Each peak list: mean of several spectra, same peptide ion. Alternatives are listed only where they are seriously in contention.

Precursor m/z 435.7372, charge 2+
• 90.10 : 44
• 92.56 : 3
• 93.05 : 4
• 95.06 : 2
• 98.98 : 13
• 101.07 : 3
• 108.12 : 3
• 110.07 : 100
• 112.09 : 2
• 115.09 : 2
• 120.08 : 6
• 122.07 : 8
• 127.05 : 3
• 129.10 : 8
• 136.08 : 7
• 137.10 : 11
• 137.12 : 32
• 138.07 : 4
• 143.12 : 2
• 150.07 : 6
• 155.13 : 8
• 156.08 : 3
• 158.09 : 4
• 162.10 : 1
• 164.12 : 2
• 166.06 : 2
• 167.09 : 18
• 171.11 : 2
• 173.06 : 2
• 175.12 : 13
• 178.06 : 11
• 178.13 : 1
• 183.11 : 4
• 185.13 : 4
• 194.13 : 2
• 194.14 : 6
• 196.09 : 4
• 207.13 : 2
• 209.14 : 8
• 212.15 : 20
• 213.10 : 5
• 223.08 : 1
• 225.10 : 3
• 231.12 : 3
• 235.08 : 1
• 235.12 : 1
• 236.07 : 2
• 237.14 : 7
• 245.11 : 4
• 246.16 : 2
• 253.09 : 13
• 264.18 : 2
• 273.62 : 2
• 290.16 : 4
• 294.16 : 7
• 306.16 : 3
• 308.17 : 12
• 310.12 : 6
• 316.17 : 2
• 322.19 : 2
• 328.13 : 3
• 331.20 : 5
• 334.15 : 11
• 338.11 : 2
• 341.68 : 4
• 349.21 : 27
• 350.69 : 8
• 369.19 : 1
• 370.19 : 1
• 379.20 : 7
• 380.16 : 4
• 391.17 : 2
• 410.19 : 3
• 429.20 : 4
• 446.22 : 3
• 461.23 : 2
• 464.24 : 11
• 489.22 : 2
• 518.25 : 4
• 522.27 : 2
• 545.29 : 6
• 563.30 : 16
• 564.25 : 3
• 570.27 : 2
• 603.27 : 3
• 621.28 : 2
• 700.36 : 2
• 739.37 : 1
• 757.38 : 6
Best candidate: IGHVDHGK[Label:13C(6)15N(2)], 99%
PTMs: a heavy SILAC label on K8; Monoisotopic mass: 869.4599 Da; Cleavages seen: 7 of 7
Annotated peaks:
y1: 155.13
y2: 212.15
y3: 349.21
y4: 464.24
y5: 563.30
y6: 700.36
y6²⁺: 350.69
y7: 757.38
y7²⁺: 379.20
b2: 171.11
b3: 308.17
b5: 522.27
y1-H2O: 137.12
y2-H2O: 194.14
y3-H2O: 331.20
y4-H2O: 446.22
y5-H2O: 545.29
y6-H2O²⁺: 341.68
y7-H2O: 739.37
y7-H2O²⁺: 370.19
b3-H2O: 290.16
a2: 143.12
int(HV-CO): 209.14
int(DH-CO): 225.10
int(HV): 237.14
int(DH): 253.09
int(GHV): 294.16
int(DHG): 310.12
int(HVDH): 489.22
imm. H: 110.07

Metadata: Taxon: Escherichia coli. Fragmentation by HCD.